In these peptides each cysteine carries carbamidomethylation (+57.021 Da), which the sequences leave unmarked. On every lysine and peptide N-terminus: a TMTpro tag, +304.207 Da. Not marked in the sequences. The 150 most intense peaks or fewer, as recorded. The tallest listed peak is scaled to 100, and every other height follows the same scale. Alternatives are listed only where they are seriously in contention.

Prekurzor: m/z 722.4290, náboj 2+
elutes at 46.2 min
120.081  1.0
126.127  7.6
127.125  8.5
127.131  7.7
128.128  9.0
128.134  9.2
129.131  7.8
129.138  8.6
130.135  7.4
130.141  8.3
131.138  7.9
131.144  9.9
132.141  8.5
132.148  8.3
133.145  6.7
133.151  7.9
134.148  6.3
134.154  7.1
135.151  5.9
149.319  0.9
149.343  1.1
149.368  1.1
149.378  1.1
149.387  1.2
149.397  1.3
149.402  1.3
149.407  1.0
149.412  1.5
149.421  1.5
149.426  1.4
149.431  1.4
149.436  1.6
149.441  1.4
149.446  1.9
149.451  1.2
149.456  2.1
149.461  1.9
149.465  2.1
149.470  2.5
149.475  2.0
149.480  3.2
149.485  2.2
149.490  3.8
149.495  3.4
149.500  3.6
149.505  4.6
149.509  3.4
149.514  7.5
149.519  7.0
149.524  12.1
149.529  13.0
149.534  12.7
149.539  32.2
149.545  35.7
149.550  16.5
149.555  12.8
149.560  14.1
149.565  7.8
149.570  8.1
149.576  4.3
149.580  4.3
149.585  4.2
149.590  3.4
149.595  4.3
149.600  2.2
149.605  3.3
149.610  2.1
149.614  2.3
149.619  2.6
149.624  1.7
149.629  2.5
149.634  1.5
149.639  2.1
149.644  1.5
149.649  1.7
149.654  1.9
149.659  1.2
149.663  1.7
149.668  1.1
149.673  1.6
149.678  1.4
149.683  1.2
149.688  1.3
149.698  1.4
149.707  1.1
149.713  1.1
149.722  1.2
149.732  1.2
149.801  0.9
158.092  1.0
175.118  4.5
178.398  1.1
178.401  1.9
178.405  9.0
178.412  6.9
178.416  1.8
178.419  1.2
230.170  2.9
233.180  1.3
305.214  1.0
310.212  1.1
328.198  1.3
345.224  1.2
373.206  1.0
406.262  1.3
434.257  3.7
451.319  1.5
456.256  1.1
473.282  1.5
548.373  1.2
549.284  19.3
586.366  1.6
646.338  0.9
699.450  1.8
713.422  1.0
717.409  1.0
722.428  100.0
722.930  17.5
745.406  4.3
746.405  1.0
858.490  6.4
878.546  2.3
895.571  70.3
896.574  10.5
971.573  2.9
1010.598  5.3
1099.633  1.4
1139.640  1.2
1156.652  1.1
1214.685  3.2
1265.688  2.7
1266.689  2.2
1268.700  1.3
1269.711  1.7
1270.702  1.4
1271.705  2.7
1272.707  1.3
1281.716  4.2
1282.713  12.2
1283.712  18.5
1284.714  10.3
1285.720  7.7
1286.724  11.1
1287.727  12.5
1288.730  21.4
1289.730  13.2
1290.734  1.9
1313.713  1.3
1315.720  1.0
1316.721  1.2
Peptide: EDPVLLQGIR
Estimated probability: 99%
Mods: only the fixed ones
Theoretical neutral mass: 1442.8418 Da
Mass error: +1.2 ppm
Bond coverage: 9 of 9
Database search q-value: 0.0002
Source protein: Lysine-specific demethylase 3B (KDM3B, Q7LBC6)
Taxon: Homo sapiens
Precursor neutral mass: 1442.843 Da
Order not shown by the fragments: none
Marked peaks:
tag reporter	126.13
tag reporter	127.13
tag reporter	127.13
tag reporter	128.13
tag reporter	128.13
tag reporter	129.13
tag reporter	129.14
tag reporter	130.14
tag reporter	130.14
tag reporter	131.14
tag reporter	131.14
tag reporter	132.14
tag reporter	132.15
tag reporter	133.15
tag reporter	133.15
tag reporter	134.15
tag reporter	134.15
tag reporter	135.15
y1-NH3	158.09
y1	175.12
intact tag	305.21
internal PVL	310.21
y3-NH3	328.20
y3	345.22
a1	406.26
b1	434.26
y4-NH3	456.26
y4	473.28
b2	549.28
y5	586.37
b3	646.34
y6	699.45
precursor-H2O++	713.42
a4	717.41
precursor++	722.43
precursor++ M+1	722.93
b4	745.41
b4 M+1	746.41
b5	858.49
y8-NH3	878.55
y8	895.57
y8 M+1	896.57
b6	971.57
y9	1010.60
b7	1099.63
b8	1156.65

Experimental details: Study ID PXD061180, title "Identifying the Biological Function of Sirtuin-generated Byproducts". Species sampled: Homo sapiens. The sample: strain: HCT116; material: cell lysate; extract: soluble fraction after 48-58 °C heat gradient; multiplexed treatments: water control, O-acetyl-ADP-ribose, ADP-ribose, nicotinamide, NAD, AMP (1 mM each). Protease: trypsin. Run on Orbitrap Fusion Lumos, fragmented with HCD.